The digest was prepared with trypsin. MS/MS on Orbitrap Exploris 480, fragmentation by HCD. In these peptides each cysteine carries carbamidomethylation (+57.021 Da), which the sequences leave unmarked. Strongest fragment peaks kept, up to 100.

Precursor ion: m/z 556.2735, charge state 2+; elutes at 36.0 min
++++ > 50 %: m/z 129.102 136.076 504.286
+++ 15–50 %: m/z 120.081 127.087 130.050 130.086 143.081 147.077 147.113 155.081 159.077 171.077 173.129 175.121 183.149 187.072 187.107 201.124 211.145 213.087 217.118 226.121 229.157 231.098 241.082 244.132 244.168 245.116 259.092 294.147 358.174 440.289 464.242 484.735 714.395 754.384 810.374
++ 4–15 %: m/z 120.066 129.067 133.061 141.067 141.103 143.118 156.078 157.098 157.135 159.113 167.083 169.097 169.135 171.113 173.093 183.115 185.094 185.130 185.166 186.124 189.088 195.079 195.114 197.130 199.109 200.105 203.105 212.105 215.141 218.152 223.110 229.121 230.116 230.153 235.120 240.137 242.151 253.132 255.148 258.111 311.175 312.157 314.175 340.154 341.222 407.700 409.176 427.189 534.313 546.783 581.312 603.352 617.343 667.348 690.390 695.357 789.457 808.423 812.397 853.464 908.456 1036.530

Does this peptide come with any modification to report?
Yes, specifically oxidation on M8.

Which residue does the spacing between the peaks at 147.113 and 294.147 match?
The match is methionine (M) with oxidation: gap 147.034, residue mass 147.035.

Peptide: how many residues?
The peptide is 9 residues long.

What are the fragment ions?
147.113: y1 +K
294.147: y2 +M(ox)
504.286: y4 +PI
667.348: y5 +Y
754.384: y6 +S
259.092: b2 +EE
129.102: y1-H2O
130.086: y1-NH3
440.289: y4-CH4SO
244.132: y4-NH3²⁺
603.352: y5-CH4SO
241.082: b2-H2O
340.154: b3-H2O
427.189: b4-H2O
231.098: a2
136.076: imm. Y

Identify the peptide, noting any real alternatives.
1. EEVSYPIM(ox)K (99%)

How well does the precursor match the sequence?
Theoretical m/z = 556.2706, thus error = +5.2 ppm.